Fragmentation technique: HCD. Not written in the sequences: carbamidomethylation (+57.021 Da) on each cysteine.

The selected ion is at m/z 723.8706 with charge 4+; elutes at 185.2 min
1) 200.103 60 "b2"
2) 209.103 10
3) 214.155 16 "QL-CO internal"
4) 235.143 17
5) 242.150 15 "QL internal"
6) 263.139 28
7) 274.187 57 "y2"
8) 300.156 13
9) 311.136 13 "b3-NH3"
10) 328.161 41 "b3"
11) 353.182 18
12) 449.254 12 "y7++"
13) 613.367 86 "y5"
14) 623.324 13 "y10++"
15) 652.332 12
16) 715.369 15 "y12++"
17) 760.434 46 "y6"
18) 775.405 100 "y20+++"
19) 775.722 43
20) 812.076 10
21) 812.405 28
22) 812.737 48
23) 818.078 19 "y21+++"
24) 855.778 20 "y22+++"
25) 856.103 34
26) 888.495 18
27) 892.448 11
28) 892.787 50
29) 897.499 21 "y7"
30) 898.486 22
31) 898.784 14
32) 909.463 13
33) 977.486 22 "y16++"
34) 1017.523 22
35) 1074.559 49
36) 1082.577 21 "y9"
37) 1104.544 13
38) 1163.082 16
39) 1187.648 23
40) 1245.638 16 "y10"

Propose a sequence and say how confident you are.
{"AQQLQGEALHQMQALYGQHFPIEVR": "99%"}

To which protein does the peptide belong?
Signal transducer and activator of transcription 5B (STAT5B, P51692), residues 7 to 31.

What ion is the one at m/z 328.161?
m/z 328.161 is identified as b3, representing the first 3 residues (AQQ), charge 1+.